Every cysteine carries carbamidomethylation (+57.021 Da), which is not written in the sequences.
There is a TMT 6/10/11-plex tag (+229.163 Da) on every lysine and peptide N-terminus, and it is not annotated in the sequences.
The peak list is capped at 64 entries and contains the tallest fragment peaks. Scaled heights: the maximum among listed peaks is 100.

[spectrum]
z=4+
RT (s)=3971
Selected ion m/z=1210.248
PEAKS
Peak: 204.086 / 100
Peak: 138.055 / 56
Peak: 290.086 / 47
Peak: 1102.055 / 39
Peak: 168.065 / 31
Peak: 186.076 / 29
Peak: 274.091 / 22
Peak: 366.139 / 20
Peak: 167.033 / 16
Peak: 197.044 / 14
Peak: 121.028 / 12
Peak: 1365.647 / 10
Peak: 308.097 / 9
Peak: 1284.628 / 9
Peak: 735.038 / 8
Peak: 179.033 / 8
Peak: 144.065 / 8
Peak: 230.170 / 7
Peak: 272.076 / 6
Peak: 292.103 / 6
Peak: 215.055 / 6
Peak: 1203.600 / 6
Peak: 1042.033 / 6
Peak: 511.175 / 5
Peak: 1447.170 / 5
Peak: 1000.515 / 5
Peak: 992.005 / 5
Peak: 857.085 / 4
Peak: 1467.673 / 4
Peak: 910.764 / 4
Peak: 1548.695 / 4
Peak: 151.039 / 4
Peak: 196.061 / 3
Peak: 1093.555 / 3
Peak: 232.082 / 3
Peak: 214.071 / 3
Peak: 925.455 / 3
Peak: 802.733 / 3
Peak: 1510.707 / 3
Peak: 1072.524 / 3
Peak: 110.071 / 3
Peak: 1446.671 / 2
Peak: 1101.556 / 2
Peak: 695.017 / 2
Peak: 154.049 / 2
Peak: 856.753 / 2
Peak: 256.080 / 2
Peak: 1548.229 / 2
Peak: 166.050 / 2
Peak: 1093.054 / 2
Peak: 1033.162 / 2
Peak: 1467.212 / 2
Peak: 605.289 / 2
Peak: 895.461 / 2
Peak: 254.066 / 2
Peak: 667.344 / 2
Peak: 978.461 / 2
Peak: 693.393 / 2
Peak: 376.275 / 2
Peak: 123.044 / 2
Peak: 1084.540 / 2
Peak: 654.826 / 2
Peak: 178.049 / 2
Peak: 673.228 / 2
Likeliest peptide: HTEQAEFHVSDN(+2835.97)K selected as M+2
Estimated probability: 0.90
Modifications: an N-glycan of composition HexNAc4Hex7NeuAc2NeuGc1 on N12
Chemical formula: C188[13C]8H309N29[15N]2O108
Theoretical neutral mass: 4834.9849 Da
Observed mass: 4836.963 Da (M+2 peak)
Residues the ladder does not order: H1-E6, S10-D11
Peak annotations:
mz,ion
376.275,y(1) +K
925.455,b(6)
1072.524,b(7) +F
605.289,b(8) 2+ +H
654.826,b(9) 2+ +V
1510.707,b(11) +SD
138.055,HexNAc fragment oxonium
144.065,HexNAc fragment oxonium
168.065,HexNAc-2H2O oxonium
186.076,HexNAc-H2O oxonium
204.086,HexNAc oxonium
274.091,NeuAc-H2O oxonium
290.086,NeuGc-H2O oxonium
292.103,NeuAc oxonium
308.097,NeuGc oxonium
366.139,HexHexNAc oxonium
667.344,Y0 3+
735.038,Y1 3+
802.733,Y2 3+
856.753,Y3 3+
910.764,Y4 3+
1000.515,Y0 2+
1102.055,Y1 2+
1203.600,Y2 2+
1284.628,Y3 2+
1365.647,Y4 2+
1446.671,Y5 2+
110.071,imm(H)
230.170,intact tag
857.085,Y3 3+ isotope
1447.170,Y5 2+ isotope

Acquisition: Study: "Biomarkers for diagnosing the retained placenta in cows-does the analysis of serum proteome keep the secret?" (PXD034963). Origin (species): Bos taurus. The digestion used trypsin. The spectra were recorded on Q Exactive.